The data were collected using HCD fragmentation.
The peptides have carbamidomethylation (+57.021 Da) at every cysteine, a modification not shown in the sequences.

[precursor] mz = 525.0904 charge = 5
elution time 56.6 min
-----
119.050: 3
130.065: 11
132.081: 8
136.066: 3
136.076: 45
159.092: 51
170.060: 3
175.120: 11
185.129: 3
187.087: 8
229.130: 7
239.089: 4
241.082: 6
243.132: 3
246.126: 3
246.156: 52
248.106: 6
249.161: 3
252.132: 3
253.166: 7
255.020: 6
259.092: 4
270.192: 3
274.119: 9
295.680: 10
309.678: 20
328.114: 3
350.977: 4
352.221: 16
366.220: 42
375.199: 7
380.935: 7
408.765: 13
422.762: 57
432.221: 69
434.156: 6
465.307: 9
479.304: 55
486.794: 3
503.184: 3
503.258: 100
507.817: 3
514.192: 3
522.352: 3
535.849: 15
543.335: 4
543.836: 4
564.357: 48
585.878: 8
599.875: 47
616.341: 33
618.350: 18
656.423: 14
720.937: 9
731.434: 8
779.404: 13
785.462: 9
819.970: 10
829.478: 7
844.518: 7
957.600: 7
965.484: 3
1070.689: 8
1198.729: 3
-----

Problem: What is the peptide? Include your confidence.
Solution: LRPGGHLLLIGALEESWYLAGEAR, secure

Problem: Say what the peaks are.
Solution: 175.120 = y1 | 246.156 = y2 | 375.199 = y3 | 432.221 = y4 | 503.258 = y5 | 252.132 = y5++ | 616.341 = y6 | 779.404 = y7 | 965.484 = y8 | 270.192 = b2 | 618.350 = b6 | 309.678 = b6++ | 731.434 = b7 | 366.220 = b7++ | 844.518 = b8 | 422.762 = b8++ | 957.600 = b9 | 479.304 = b9++ | 1070.689 = b10 | 535.849 = b10++ | 564.357 = b11++ | 599.875 = b12++ | 656.423 = b13++ | 720.937 = b14++ | 785.462 = b15++ | 229.130 = y2-NH3 | 253.166 = b2-NH3 | 819.970 = b16-H2O++ | 185.129 = int(AL) | 241.082 = int(EE-H2O) | 243.132 = int(LE) | 246.126 = int(SW-CO) | 259.092 = int(EE) | 274.119 = int(SW) | 136.076 = immonium Y | 159.092 = immonium W

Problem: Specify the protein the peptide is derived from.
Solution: Phenylethanolamine N-methyltransferase (PNMT, P11086), residues 205 to 228.